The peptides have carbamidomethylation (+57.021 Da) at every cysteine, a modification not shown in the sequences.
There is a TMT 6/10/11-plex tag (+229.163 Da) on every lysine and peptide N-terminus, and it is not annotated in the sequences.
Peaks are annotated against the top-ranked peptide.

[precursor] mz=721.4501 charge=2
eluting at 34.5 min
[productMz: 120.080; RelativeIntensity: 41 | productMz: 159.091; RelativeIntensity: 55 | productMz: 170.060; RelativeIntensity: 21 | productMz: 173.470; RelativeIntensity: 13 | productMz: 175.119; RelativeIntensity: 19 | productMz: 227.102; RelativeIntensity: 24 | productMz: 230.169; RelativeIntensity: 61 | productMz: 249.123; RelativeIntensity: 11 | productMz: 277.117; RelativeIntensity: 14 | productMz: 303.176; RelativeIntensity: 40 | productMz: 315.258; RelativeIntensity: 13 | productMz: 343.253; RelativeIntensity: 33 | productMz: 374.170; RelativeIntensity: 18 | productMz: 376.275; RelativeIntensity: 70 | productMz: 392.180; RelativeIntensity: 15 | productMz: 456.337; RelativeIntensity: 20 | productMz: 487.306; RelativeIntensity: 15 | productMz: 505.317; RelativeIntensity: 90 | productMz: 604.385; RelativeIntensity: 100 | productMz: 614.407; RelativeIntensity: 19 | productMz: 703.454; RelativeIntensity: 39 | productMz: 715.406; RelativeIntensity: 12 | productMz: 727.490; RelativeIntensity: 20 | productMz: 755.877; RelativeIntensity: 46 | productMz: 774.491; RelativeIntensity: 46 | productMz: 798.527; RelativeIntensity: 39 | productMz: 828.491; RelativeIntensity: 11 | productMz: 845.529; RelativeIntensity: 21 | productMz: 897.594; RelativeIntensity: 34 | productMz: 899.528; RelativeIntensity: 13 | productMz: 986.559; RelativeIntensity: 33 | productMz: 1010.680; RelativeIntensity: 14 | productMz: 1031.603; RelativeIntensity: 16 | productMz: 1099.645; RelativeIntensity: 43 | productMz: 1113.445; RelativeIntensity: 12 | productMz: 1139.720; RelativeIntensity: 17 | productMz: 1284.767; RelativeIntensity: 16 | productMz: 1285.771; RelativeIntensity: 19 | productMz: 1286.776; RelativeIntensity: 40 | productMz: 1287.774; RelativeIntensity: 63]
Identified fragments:
  175.119 y1 +R
  303.176 y2 +Q
  715.406 y6
  828.491 y7 +L
  899.528 y8 +A
  986.559 y9 +S
  1099.645 y10 +L
  343.253 b1 +L
  456.337 b2 +L
  614.407 b4 +SA
  727.490 b5 +L
  798.527 b6 +A
  897.594 b7 +V
  1010.680 b8 +L
  1139.720 b9 +E
  315.258 a1
  230.169 whole tag
Best match: LLSALAVLEQR (firm, 99%)
Modifications: only the fixed ones
Molecular formula: C62[13C]4H117N16[15N]O18
Mass error: -0.7 ppm
Intensity explained: 35%
Source protein: Probable electron transfer flavoprotein subunit alpha (CTHT_0034170, G0S648)
Residues: 36-46
Species: Chaetomium thermophilum

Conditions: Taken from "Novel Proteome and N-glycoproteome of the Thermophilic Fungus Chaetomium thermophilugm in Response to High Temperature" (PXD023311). The specimen is from Thermochaetoides thermophila. Sample details: strain: CGMCC 3.17990; material: mycelium; medium: CCM medium; time: 3 days growth; temperature: 30, 50 and 55 °C mixed in one TMT set; fraction: 12. Peptides were produced with trypsin as the protease. Instrument = Q Exactive Plus; fragmentation = HCD.